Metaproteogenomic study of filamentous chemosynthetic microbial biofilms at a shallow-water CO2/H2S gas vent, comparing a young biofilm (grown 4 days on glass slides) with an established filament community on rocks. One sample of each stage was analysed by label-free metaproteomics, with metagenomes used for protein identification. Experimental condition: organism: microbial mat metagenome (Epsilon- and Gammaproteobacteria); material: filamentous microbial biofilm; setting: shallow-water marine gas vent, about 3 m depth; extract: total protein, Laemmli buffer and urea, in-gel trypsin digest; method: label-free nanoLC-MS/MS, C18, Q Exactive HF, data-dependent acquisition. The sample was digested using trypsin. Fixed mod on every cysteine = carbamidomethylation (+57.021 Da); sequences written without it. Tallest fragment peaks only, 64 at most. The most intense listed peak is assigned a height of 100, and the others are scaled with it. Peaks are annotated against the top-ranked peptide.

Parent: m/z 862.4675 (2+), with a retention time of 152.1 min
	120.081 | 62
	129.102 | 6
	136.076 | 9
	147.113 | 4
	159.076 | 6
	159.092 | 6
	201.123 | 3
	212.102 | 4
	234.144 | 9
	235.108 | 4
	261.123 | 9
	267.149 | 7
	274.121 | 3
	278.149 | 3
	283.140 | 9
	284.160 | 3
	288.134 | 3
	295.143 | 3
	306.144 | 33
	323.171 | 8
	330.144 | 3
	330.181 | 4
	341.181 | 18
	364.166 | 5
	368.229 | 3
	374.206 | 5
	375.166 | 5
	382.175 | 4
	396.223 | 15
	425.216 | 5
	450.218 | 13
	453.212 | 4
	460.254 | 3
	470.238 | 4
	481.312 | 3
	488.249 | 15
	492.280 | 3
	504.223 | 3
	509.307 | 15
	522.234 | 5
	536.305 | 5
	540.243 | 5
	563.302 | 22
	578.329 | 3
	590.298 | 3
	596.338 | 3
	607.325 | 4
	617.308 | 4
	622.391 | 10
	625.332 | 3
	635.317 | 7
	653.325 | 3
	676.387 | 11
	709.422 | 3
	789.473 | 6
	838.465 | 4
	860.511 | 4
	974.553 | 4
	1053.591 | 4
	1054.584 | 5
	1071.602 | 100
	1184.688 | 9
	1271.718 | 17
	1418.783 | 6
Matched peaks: 147.113 = y1; 234.144 = y2; 450.218 = y4; 563.302 = y5; 676.387 = y6; 789.473 = y7; 860.511 = y8; 974.553 = y9; 1071.602 = y10; 536.305 = y10^2; 1184.688 = y11; 1271.718 = y12; 1418.783 = y13; 159.076 = b2; 306.144 = b3; 453.212 = b4; 540.243 = b5; 653.325 = b6; 129.102 = y1-18; 1053.591 = y10-18; 1054.584 = y10-17; 288.134 = b3-18; 522.234 = b5-18; 635.317 = b6-18; 278.149 = a3; 425.216 = a4; 625.332 = a6; 201.123 = internal-SL; 212.102 = internal-PN; 235.108 = internal-FS; 267.149 = internal-FF-28; 283.140 = internal-PNA; 295.143 = internal-FF; 364.166 = internal-FFS-18; 382.175 = internal-FFS; 396.223 = internal-LPNA; 509.307 = internal-PNALI; 622.391 = internal-PNALIL; 120.081 = imm. F
Likeliest peptide: TGFFSLPNALILSESK
Estimated probability: 99%
Runners-up: none
Formula: C80H126N18O24; Calculated mass: 1722.9192 Da; Mass error: +0.7 ppm; Neutral mass: 1722.920 Da; Order taken from the database: T1-G2, S13-E14